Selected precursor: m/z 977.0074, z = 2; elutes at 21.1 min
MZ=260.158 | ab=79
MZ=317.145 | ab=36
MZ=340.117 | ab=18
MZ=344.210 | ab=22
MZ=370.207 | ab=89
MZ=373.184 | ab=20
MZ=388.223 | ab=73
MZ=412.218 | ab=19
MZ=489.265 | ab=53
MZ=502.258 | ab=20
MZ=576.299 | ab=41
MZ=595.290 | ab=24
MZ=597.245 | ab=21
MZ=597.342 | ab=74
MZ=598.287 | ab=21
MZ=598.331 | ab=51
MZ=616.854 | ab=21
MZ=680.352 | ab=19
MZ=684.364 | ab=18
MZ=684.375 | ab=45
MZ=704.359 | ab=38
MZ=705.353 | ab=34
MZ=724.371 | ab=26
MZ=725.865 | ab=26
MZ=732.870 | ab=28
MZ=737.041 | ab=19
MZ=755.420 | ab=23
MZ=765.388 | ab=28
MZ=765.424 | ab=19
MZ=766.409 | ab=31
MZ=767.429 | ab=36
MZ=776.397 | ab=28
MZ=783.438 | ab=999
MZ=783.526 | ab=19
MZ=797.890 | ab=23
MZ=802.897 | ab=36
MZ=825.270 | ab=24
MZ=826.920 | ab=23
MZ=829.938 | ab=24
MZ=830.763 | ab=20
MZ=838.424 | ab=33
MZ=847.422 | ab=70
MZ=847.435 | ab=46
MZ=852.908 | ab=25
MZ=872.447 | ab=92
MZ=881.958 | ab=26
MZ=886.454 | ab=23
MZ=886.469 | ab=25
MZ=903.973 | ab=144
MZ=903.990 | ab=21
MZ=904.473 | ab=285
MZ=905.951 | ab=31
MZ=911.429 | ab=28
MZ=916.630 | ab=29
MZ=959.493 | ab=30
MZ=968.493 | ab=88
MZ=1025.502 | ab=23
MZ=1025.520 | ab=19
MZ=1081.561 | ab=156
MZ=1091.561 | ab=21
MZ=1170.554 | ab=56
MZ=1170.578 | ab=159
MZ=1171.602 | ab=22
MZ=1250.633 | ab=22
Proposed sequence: KPGSNLSVPSNPAQSTQLQ
Confidence in the match: 99%
Could also be: none found
Mods: none | Formula: C82H137N25O30 | Precursor mass error: +2.0 ppm | Cleavages seen: 11 of 18 | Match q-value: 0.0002 | From protein: Protein kinase C and casein kinase substrate in neurons protein 2 (Pacsin2, Q9WVE8) | Protein positions: 340-358 | Taxon: Mus musculus
Assigned peaks:
| m/z | ion |
|---|---|
| 783.438 | b8 |
| 904.473 | b18++ 13C |
| 1170.578 | y11 |
| 1081.561 | b11 |
| 903.973 | b18++ |
| 872.447 | y8 |
| 370.207 | b4 |
| 968.493 | precursor-NH3++ |
| 260.158 | y2 |
| 597.342 | b6 |
| 388.223 | y3 |
| 489.265 | y4 |
| 847.435 | b17++ |
| 576.299 | y5 |
| 704.359 | y6 |
| 317.145 | internal QST |
| 838.424 | b17-H2O++ |
| 766.409 | b8-NH3 |
| 732.870 | b15++ |
| 724.371 | b15-NH3++ |
| 680.352 | b14-H2O++ |
| 765.424 | b8-H2O |
| 684.364 | b7 |

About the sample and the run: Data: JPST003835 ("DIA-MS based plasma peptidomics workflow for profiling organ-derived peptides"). Biological source: Mus musculus. Experimental condition: material: kidney; extract: endogenous peptide extract. Was there a digestion step? No, the peptides were measured without protease treatment. Source instrument: timsTOF HT.